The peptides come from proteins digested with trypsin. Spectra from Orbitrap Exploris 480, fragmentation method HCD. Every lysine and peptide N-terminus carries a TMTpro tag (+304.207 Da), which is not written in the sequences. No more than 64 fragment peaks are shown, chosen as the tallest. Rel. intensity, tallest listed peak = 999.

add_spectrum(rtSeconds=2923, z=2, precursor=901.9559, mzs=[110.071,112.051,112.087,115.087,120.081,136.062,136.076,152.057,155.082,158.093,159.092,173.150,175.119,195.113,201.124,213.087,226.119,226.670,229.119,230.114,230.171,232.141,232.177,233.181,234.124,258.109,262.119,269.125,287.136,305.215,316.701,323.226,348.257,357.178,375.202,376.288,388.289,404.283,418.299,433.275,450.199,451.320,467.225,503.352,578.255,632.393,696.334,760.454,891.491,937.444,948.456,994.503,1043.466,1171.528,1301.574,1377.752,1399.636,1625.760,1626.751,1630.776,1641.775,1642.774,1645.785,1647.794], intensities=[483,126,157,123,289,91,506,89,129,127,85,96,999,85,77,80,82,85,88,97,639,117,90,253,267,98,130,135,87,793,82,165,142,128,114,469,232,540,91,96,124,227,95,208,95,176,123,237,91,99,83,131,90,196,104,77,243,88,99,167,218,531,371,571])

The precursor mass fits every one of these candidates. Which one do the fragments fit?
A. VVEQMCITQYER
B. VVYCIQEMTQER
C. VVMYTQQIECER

The peptide is VVEQMCITQYER (A). In terms of matched b and y ions, the counts are 12 for A, 4 for B and 4 for C.

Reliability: high
Identified fragments: y1 175.119 | cleaved tag 305.215 | b1 404.283 | Imm-Y 136.076 | a1 376.288 | y11 1399.636 | b4 760.454 | b2 503.352 | y9 1171.528 | b3 632.393 | Imm-R-NH3 112.087 | b6 994.503 | VEQ internal 357.178 | y1-NH3 158.093 | y3-NH3 450.199 | y5 696.334 | y4-NH3 578.255 | y3 467.225 | b5 891.491 | y8 1043.466 | y2-NH3 287.136